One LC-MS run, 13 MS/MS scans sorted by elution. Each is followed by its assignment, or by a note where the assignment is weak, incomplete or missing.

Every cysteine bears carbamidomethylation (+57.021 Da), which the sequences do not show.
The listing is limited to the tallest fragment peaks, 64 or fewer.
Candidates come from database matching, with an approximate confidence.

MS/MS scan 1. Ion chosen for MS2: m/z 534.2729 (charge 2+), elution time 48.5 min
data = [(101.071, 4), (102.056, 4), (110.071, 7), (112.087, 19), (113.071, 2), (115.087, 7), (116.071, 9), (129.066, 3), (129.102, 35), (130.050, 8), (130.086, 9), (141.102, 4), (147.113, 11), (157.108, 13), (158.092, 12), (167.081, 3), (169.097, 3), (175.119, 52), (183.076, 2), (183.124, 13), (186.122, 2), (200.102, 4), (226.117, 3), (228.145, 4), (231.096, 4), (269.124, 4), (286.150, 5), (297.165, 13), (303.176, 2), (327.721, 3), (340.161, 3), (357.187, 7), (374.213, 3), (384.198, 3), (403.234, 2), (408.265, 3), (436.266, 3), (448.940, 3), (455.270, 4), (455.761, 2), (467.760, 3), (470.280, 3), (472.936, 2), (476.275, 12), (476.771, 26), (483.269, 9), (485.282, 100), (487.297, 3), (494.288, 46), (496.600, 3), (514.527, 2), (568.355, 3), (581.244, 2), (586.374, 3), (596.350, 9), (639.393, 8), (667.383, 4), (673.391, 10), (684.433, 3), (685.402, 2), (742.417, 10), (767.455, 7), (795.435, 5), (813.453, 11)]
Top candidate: RAS[+79.9663]SVLAQR - 0.99
Peak labels:
  101.07 immonium Q
  112.09 immonium R-NH3
  157.11 y1-H2O
  158.09 y1-NH3
  175.12 y1
  200.10 internal AQ
  228.15 b2
  286.15 y2-NH3
  297.17 b3-H3PO4
  303.18 y2
  357.19 y3-NH3
  374.21 y3
  384.20 b4-H3PO4
  483.27 b5-H3PO4
  485.28 parent-H3PO4(2+)
  487.30 y4
  581.24 b5
  586.37 y5
  596.35 b6-H3PO4
  667.38 b7-H3PO4
  673.39 y6
  742.42 y7-H3PO4
  795.44 b8-H3PO4
  813.45 y8-H3PO4

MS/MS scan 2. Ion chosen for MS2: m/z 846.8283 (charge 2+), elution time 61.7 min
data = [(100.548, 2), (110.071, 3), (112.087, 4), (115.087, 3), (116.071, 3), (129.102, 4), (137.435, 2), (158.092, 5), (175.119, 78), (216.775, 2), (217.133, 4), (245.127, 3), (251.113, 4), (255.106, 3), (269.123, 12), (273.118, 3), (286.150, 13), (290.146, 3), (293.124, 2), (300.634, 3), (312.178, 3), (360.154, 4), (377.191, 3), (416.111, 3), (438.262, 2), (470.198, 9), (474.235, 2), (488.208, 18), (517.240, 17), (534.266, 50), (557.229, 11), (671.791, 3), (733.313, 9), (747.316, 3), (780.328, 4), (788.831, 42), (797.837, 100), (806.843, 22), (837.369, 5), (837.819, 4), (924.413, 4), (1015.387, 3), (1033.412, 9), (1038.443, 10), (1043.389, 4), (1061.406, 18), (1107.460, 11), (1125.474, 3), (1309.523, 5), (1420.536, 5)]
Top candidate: ERSDS[+79.9663]GGSSSEPFDR - 0.90 or ERS[+79.9663]DSGGSSSEPFDR - 0.10
Localization is not certain.
Peak labels, assuming the first:
  112.09 immonium R-NH3
  158.09 y1-NH3
  175.12 y1
  217.13 internal PF-CO
  245.13 internal PF
  269.12 b2-NH3
  273.12 y2-NH3
  286.15 b2
  290.15 y2
  360.15 internal PFD
  470.20 b4-H2O
  488.21 b4
  517.24 y4-NH3
  534.27 y4
  557.23 b5-H3PO4
  733.31 y6-NH3
  797.84 parent-H3PO4(2+)
  837.37 y7
  837.82 parent-H2O(2+)
  924.41 y8
  1038.44 y10
  1061.41 b11-H3PO4
  1107.46 y11-H3PO4
  1309.52 y13-H3PO4

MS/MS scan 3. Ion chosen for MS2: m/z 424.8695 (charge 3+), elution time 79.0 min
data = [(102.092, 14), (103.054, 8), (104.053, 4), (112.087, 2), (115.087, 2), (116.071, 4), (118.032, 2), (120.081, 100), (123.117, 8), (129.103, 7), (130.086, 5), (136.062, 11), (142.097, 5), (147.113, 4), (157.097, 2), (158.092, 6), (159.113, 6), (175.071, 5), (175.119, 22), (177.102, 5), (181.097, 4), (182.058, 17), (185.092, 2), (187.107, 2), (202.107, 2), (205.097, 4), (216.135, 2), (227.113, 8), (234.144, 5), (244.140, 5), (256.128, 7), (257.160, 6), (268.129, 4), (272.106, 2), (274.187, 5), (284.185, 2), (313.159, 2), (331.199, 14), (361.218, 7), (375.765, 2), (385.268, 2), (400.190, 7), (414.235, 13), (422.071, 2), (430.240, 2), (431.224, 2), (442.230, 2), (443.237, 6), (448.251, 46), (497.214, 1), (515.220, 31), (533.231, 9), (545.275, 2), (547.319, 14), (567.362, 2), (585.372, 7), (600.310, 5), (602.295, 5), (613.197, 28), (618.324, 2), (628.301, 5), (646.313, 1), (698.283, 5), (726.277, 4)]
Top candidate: SRS[+79.9663]SDIVSSVR - 0.70 or SRSS[+79.9663]DIVSSVR - 0.30
Localization is not certain.
Peak labels, assuming the first:
  112.09 immonium R-NH3
  158.09 y1-NH3
  175.12 y1
  227.11 b2-NH3
  244.14 b2
  257.16 y2-NH3
  274.19 y2
  313.16 b3-H3PO4
  361.22 y3
  400.19 b4-H3PO4
  430.24 y4-H2O
  431.22 y4-NH3
  448.25 y4
  515.22 b5-H3PO4
  547.32 y5
  613.20 b5
  628.30 b6-H3PO4
  698.28 a6
  726.28 b6

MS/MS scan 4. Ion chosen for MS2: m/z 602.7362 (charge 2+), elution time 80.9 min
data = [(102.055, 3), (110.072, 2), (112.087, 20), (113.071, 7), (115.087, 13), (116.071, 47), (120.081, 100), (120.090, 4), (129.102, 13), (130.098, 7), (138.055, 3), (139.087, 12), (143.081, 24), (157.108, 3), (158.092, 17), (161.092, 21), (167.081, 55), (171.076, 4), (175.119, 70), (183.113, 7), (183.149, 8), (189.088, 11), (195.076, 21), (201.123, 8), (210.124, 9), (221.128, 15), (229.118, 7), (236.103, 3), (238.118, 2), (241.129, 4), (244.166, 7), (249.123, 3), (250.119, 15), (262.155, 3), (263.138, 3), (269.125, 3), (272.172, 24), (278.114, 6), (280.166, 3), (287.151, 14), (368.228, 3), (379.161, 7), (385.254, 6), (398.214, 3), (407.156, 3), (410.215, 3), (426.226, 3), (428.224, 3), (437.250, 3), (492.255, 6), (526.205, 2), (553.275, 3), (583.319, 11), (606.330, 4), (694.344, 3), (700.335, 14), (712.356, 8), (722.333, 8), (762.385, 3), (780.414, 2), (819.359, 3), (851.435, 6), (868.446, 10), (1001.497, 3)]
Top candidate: LDS[+79.9663]SPVSS[+79.9663]PR - 0.40 or LDSS[+79.9663]PVSS[+79.9663]PR - 0.30 or LDS[+79.9663]SPVS[+79.9663]SPR - 0.15 or LDSS[+79.9663]PVS[+79.9663]SPR - 0.10
Localization is not certain.
Peak labels, assuming the first:
  112.09 immonium R-NH3
  157.11 y1-H2O
  158.09 y1-NH3
  175.12 y1
  201.12 a2
  229.12 b2
  272.17 y2
  428.22 y4-H3PO4
  526.21 y4
  722.33 y6

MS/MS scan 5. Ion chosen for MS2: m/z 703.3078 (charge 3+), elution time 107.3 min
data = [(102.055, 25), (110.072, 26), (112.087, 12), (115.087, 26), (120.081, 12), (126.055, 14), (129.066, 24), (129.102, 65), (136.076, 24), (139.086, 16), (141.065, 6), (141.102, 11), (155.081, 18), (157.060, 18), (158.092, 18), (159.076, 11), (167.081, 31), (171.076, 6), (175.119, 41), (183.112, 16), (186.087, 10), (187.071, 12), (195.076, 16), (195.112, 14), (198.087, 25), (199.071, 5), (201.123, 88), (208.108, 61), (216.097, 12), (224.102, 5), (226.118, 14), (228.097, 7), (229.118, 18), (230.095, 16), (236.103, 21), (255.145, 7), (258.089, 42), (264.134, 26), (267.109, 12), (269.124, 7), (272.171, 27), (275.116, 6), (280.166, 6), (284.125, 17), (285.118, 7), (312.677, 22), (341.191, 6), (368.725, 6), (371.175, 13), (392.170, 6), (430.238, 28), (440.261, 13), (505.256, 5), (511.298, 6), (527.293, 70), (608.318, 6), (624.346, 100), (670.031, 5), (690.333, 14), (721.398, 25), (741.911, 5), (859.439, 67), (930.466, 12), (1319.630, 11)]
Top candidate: AGSSPCLGSSSAASS[+79.9663]PPPPASR - 0.45 or AGSSPCLGSSSAAS[+79.9663]SPPPPASR - 0.30 or something unlisted - 0.25
Localization is not certain.
Peak labels, assuming the first:
  112.09 immonium R-NH3
  129.07 b2
  158.09 y1-NH3
  175.12 y1
  198.09 b3-H2O
  216.10 b3
  255.15 y5-H2O(2+)
  285.12 b4-H2O
  312.68 y6(2+)
  371.18 internal PCL
  430.24 y4
  527.29 y5
  624.35 y6
  721.40 y7

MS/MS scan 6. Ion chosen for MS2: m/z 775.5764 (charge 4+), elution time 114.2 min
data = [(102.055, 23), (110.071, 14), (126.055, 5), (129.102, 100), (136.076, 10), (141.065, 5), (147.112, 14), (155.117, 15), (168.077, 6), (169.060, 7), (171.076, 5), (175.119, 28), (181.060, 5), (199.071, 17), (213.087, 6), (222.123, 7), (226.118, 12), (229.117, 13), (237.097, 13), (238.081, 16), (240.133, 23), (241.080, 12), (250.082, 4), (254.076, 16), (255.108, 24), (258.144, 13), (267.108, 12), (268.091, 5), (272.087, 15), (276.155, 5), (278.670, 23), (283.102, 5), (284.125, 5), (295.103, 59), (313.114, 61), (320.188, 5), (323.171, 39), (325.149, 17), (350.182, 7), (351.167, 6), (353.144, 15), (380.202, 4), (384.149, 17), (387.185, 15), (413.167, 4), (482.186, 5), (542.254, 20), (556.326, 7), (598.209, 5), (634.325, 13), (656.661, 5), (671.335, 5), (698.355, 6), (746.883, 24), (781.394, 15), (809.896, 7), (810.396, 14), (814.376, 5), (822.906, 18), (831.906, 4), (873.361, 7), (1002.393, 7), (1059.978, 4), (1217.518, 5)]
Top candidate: [-17.0265]-QSNASS[+79.9663]DVEVEEKETSVSKEDTDHEEK - 0.50 or [-17.0265]-QSNAS[+79.9663]SDVEVEEKETSVSKEDTDHEEK - 0.15 or [-17.0265]-QSNASSDVEVEEKETS[+79.9663]VSKEDTDHEEK - 0.15 or [-17.0265]-QSNASSDVEVEEKET[+79.9663]SVSKEDTDHEEK - 0.05
Localization is not certain.
Peak labels, assuming the first:
  102.06 immonium E
  110.07 immonium H
  129.10 y1-H2O
  147.11 y1
  171.08 a2
  181.06 b2-H2O
  199.07 b2
  258.14 y2-H2O
  276.16 y2
  295.10 b3-H2O
  313.11 b3
  384.15 b4
  387.19 y3-H2O
  542.25 y4
  873.36 y7
  1002.39 y8
  1059.98 y18(2+)
  1217.52 y10

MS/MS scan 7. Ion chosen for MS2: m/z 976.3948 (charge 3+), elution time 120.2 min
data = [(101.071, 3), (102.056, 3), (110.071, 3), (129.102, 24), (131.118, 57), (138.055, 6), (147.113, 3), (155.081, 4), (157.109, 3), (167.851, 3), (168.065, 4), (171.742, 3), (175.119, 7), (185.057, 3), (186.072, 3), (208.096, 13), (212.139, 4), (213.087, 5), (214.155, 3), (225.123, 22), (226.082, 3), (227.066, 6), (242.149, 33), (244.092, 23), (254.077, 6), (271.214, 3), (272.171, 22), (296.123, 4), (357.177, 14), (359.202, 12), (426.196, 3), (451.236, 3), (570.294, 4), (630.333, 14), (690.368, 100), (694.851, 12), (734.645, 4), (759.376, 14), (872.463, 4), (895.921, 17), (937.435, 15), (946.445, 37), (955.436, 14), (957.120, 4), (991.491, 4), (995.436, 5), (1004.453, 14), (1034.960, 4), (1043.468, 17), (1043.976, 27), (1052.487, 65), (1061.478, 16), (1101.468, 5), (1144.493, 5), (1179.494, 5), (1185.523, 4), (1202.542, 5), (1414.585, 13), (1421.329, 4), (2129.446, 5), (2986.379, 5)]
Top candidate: LQDS[+79.9663]SDPDTGSEEEGSSRLS[+79.9663]PPHSPR - 0.30 or LQDSS[+79.9663]DPDTGSEEEGSSRLS[+79.9663]PPHSPR - 0.30 or LQDS[+79.9663]SDPDTGSEEEGS[+79.9663]SRLSPPHSPR - 0.10 or LQDSS[+79.9663]DPDTGSEEEGS[+79.9663]SRLSPPHSPR - 0.10 or something unlisted - 0.20
Localization is not certain.
Peak labels, assuming the first:
  101.07 immonium Q
  102.06 immonium E
  110.07 immonium H
  157.11 y1-H2O
  175.12 y1
  213.09 internal DP
  214.16 a2
  225.12 b2-NH3
  242.15 b2
  244.09 internal QD
  272.17 y2
  357.18 b3
  359.20 y3
  426.20 b4-H3PO4
  630.33 y12-H3PO4(2+)
  690.37 y6
  694.85 y13-H3PO4(2+)
  895.92 y17-H3PO4(2+)
  946.45 y18-H3PO4(2+)
  995.44 y18(2+)
  1052.49 y20-H3PO4(2+)
  1101.47 y20(2+)

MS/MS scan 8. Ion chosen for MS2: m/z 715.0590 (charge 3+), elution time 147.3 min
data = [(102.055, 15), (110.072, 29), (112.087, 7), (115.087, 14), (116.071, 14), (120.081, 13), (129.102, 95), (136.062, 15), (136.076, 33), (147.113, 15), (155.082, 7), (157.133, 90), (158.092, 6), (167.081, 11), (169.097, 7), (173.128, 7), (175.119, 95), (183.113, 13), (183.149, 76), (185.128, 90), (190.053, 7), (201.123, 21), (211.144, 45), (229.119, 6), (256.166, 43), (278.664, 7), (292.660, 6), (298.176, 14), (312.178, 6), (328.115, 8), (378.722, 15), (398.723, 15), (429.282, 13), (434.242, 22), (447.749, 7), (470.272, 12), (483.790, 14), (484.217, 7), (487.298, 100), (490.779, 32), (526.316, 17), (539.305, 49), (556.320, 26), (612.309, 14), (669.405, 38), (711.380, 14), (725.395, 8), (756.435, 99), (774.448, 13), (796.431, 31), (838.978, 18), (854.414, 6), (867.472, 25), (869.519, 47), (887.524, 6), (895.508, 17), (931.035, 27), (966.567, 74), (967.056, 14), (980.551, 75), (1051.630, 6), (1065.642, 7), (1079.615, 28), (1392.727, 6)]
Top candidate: LAALKRPDDVPLSLS[+79.9663]PSKR - 0.99
Peak labels:
  112.09 immonium R-NH3
  157.13 a2
  158.09 y1-NH3
  173.13 internal LS-CO
  175.12 y1
  183.11 internal LS-H2O
  183.15 internal PL-CO
  185.13 b2
  201.12 internal LS
  211.14 internal PL
  256.17 b3
  278.66 y5-H3PO4(2+)
  298.18 internal PLS
  328.12 internal PDD
  378.72 y7-H3PO4(2+)
  470.27 y4-NH3
  483.79 y9-H3PO4(2+)
  484.22 internal RPDD
  487.30 y4
  490.78 b9(2+)
  556.32 y5-H3PO4
  669.41 y6-H3PO4
  756.44 y7-H3PO4
  838.98 y15-H3PO4(2+)
  854.41 y7
  869.52 y8-H3PO4
  931.04 y17-H3PO4(2+)
  966.57 y9-H3PO4
  980.55 b9
  1051.63 a10
  1065.64 y10-H3PO4
  1079.62 b10

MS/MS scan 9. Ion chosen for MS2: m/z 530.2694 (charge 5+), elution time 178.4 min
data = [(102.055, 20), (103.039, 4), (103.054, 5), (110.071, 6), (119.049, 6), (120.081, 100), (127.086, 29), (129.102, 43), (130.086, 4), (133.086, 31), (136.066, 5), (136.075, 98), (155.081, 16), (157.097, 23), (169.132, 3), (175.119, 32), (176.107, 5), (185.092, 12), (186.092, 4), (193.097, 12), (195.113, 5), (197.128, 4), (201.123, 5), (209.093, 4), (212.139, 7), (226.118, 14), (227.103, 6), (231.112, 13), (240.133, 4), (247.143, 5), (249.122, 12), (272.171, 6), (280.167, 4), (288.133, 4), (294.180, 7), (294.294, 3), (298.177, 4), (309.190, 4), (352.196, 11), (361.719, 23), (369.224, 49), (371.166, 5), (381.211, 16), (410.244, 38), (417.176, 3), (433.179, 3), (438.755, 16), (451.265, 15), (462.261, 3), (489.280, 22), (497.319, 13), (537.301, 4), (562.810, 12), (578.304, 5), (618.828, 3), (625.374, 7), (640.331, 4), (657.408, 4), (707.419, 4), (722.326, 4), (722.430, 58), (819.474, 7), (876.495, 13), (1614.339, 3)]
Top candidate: SPLT[+79.9663]PEKEVGYLEFTGPPQKPPR - 0.80 or SPLTPEKEVGY[+79.9663]LEFTGPPQKPPR - 0.15
Localization is not certain.
Peak labels, assuming the first:
  102.06 immonium E
  120.08 immonium F
  127.09 internal GP-CO
  136.08 immonium Y
  155.08 internal GP
  157.10 a2
  175.12 y1
  185.09 b2
  195.11 internal PP
  209.09 internal PE-H2O
  226.12 internal PQ
  227.10 internal PE
  231.11 internal FT-H2O
  249.12 internal FT
  272.17 y2
  280.17 b3-H2O
  298.18 b3
  352.20 y3-NH3
  361.72 y6(2+)
  369.22 y3
  381.21 b4-H3PO4
  410.24 y7(2+)
  438.76 y8(2+)
  451.27 internal PPQK
  489.28 y9(2+)
  497.32 y4
  562.81 y10(2+)
  618.83 y11-NH3(2+)
  625.37 y5
  640.33 internal PEKEVG
  722.43 y6
  819.47 y7
  876.50 y8

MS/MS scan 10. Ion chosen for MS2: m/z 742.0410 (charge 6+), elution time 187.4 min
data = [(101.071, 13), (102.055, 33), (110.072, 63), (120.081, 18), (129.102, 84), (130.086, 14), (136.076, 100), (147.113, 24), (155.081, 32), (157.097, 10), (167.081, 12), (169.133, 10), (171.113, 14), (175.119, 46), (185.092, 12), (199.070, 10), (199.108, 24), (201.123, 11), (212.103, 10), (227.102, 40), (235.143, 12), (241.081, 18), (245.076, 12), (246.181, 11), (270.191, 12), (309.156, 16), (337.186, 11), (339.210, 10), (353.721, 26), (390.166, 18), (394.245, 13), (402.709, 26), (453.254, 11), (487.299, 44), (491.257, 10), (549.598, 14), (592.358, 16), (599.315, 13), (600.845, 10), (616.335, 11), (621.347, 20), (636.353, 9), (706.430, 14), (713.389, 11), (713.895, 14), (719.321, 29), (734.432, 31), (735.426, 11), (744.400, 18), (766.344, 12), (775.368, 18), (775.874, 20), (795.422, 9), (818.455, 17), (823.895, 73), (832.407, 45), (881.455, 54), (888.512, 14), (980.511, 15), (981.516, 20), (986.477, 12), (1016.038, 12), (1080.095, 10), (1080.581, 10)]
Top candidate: RLS[+79.9663]NVS[+79.9663]LPGPGLSVPRPLQPEYVALPSEESHVHQEPSKR - 0.90
Peak labels:
  101.07 immonium Q
  102.06 immonium E
  110.07 immonium H
  136.08 immonium Y
  155.08 internal PG
  157.10 internal PS-CO
  167.08 internal PS-H2O
  171.11 internal GL
  175.12 y1
  185.09 internal PS
  199.11 internal PE-CO
  201.12 internal LS
  212.10 internal GPG
  227.10 internal PE
  235.14 y4-H2O(2+)
  270.19 b2
  309.16 internal PGPG
  339.21 b3-H3PO4
  390.17 internal PEY
  453.25 b4-H3PO4
  487.30 y4
  549.60 y14(3+)
  592.36 internal PRPLQ
  599.32 y5-NH3
  616.34 y5
  719.32 b6-H3PO4
  744.40 y6
  775.37 y13(2+)
  775.87 y13(2+) iso1
  823.90 y14(2+)
  832.41 b7-H3PO4
  881.46 y7
  980.51 y8
  986.48 b9-H3PO4
  1016.04 b19-H3PO4(2+)

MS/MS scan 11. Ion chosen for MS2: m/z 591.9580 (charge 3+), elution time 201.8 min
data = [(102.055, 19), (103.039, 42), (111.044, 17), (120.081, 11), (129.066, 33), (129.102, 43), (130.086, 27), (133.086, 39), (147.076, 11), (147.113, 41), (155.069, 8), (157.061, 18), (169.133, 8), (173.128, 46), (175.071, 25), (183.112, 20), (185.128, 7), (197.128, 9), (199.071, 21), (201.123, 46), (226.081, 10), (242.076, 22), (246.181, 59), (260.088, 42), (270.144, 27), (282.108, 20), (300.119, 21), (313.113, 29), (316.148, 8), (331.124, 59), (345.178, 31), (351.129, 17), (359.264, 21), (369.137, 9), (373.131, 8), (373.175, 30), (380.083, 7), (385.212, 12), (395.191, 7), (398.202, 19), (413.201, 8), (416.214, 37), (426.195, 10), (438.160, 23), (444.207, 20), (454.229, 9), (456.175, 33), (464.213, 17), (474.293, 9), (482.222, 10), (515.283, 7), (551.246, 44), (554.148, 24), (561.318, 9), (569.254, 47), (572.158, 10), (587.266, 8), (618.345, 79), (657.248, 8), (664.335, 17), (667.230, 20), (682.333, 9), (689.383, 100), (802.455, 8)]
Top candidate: SSS[+79.9663]ETILSSLAGSDIVK - 0.65 or SS[+79.9663]SETILSSLAGSDIVK - 0.20 or S[+79.9663]SSETILSSLAGSDIVK - 0.10 or SSSET[+79.9663]ILSSLAGSDIVK - 0.05
Localization is not certain.
Peak labels, assuming the first:
  102.06 immonium E
  129.10 y1-H2O
  130.09 y1-NH3
  147.08 a2
  147.11 y1
  157.06 b2-H2O
  175.07 b2
  242.08 internal GSD-H2O
  246.18 y2
  260.09 internal GSD
  316.15 internal SDI
  331.12 internal AGSD
  359.26 y3
  373.13 b4-H3PO4
  474.29 y4
  554.15 b5-H2O
  561.32 y5
  572.16 b5
  587.27 b6-H3PO4
  618.35 y6
  667.23 b6-H2O
  689.38 y7

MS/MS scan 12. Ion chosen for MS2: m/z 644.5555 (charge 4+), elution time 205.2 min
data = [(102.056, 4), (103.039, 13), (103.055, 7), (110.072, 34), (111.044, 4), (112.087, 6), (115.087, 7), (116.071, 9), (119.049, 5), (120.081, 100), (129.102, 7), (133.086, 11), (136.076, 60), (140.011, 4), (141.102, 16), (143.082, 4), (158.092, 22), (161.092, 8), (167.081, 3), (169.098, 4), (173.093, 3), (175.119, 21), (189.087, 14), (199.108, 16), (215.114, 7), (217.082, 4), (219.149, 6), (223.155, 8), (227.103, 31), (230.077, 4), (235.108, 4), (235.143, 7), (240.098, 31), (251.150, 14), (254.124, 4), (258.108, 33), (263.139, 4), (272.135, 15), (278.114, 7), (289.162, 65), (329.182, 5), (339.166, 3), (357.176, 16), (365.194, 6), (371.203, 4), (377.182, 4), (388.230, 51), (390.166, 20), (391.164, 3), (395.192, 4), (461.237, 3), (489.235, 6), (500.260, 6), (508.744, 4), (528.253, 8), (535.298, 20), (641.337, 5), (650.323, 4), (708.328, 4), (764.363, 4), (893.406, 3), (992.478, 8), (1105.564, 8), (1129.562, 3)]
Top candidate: TSS[+79.9663]VPEYVYNLHLVENDFVGGR - 0.60 or TSSVPEY[+79.9663]VYNLHLVENDFVGGR - 0.20 or TSSVPEYVY[+79.9663]NLHLVENDFVGGR - 0.15
Localization is not certain.
Peak labels, assuming the first:
  102.06 immonium E
  110.07 immonium H
  112.09 immonium R-NH3
  120.08 immonium F
  136.08 immonium Y
  158.09 y1-NH3
  161.09 a2
  175.12 y1
  189.09 b2
  199.11 internal PE-CO
  215.11 y2-NH3
  223.16 internal LH-CO
  227.10 internal PE
  230.08 internal ND
  235.14 internal YV-CO
  251.15 internal LH
  258.11 b3-H3PO4
  263.14 internal YV
  272.14 y3-NH3
  278.11 internal YN
  289.16 y3
  357.18 b4-H3PO4
  365.19 internal NLH
  371.20 y4-NH3
  377.18 internal VYN
  388.23 y4
  390.17 internal PEY
  489.24 internal VPEY
  528.25 internal YNLH
  535.30 y5
  650.32 y6
  764.36 y7
  893.41 y8
  992.48 y9
  1105.56 y10

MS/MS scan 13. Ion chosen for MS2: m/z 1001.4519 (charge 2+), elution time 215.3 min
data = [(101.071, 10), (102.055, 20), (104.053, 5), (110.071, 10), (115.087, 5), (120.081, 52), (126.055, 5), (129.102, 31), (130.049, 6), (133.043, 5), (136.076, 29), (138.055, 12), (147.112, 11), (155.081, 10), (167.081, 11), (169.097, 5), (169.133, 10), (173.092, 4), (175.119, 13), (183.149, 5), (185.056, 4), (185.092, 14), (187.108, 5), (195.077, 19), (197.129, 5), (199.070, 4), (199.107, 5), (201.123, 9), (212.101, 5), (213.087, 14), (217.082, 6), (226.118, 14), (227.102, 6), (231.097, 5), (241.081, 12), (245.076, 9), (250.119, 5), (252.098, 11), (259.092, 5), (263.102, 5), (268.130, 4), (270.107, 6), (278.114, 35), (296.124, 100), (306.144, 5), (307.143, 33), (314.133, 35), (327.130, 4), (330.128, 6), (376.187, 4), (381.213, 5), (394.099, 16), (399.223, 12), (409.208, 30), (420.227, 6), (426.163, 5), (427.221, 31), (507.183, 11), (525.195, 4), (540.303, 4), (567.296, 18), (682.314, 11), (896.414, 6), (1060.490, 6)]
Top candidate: [+42.0106]-S[+79.9663]TTLLSAFYDVDFLCK - 0.50 or [+42.0106]-STT[+79.9663]LLSAFYDVDFLCK - 0.35 or [+42.0106]-ST[+79.9663]TLLSAFYDVDFLCK - 0.10
Localization is not certain.
Peak labels, assuming the first:
  120.08 immonium F
  129.10 y1-H2O
  133.04 immonium C(cam)
  136.08 immonium Y
  147.11 y1
  213.09 b2-H3PO4
  306.14 internal SAF
  307.14 y2
  314.13 b3-H3PO4
  330.13 internal DVD
  376.19 internal DFL
  394.10 b3-H2O
  420.23 y3
  426.16 internal FYD
  427.22 b4-H3PO4
  507.18 b4-H2O
  525.20 b4
  540.30 b5-H3PO4
  567.30 y4
  896.41 y7

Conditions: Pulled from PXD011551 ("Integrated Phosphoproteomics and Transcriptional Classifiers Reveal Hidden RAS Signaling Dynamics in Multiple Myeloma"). The sample is from Homo sapiens. Cells lysed in guanidine HCl, trypsin digested, desalted on C18, phosphopeptides enriched by Fe3+-IMAC; nanoLC 3.5 h gradient on C18, Q Exactive Plus, data-dependent HCD, label-free. Recorded for this sample: health: multiple myeloma; strain: MM.1S; extract: phosphopeptide enrichment (Fe3+-IMAC). Proteins were proteolysed with trypsin. Acquired on Q Exactive Plus with HCD.